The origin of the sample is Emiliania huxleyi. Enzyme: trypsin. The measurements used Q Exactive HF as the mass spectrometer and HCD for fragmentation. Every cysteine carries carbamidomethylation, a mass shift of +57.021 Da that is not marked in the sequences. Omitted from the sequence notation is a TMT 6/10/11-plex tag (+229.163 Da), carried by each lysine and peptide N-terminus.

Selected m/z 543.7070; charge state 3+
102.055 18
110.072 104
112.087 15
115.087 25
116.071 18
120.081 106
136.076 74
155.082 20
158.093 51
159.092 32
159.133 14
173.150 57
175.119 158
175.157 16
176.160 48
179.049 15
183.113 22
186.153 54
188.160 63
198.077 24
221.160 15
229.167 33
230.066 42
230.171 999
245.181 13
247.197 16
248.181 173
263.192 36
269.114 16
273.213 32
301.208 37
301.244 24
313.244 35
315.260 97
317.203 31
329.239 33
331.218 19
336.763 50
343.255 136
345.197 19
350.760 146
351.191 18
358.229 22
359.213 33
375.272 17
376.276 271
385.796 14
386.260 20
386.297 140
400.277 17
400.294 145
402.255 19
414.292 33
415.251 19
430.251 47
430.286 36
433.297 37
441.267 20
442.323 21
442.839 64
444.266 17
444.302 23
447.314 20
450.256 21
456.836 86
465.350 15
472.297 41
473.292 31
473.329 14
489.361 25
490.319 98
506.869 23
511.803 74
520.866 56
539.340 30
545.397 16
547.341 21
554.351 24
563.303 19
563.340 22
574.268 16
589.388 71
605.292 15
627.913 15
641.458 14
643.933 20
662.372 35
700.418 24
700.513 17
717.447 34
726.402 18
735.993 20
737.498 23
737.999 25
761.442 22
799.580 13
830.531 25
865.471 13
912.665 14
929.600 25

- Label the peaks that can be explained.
  y1 +K 376.276, y2 +N 490.319, y3 +V 589.388, y4 +Q 717.447, y5 +I 830.531, y6 +V 929.600, y7++ +K 643.933, b1 +I 343.255, b2 +K 700.513, b2++ 350.760, b3 +V 799.580, b3++ 400.294, b4 +I 912.665, b4++ 456.836, b5++ +Q 520.866, y2-NH3 473.292, y4-NH3 700.418, a1 315.260, whole tag 230.171

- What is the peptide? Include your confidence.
  IKVIQVNK
Est. probability: 99%

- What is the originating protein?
  Small ribosomal subunit protein uS3c (rps3, Q4G359), residues 109 to 116.

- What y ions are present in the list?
  y1, y2, y3, y4, y5, y6 and y7.